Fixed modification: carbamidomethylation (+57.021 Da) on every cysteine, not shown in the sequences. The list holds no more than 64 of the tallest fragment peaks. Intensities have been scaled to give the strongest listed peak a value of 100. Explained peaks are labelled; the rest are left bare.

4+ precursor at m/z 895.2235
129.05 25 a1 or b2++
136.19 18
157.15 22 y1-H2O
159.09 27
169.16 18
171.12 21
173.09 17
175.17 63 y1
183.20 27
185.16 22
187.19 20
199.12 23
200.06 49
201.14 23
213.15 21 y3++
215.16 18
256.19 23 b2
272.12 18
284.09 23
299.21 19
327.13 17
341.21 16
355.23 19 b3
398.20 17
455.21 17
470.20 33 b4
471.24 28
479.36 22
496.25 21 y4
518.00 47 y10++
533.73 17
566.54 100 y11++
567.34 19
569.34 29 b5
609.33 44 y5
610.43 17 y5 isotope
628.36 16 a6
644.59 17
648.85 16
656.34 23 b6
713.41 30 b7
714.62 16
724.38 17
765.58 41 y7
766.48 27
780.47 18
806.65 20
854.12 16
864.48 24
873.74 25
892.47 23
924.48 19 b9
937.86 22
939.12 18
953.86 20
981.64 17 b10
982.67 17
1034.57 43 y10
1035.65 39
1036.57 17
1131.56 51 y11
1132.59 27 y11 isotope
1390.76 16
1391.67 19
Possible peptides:
* RVVDVSGPNGPTTASVSTGHLLDVSPPGDGVIAHLR (fairly high)
Elemental formula: C154H253N47O51 | Theoretical neutral mass: 3576.8649 Da | Bonds covered: 15 of 35 | Residues the ladder does not order: R1-V2, P8-N9, P11-S25, P27-D29, G30-V31, H34-L35

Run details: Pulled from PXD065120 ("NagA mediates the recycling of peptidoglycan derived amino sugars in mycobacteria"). In terms of species, the sample is from Mycolicibacterium smegmatis. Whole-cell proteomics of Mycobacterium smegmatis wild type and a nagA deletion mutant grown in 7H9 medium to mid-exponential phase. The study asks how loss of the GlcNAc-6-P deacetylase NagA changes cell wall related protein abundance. Sample details: material: whole cells; medium: Middlebrook 7H9; time: mid-exponential phase (OD600 0.8); genotype: nagA deletion mutant. The protease here was trypsin. Run on Orbitrap Fusion. MS2 resolution: low (0.5 m/z tolerance).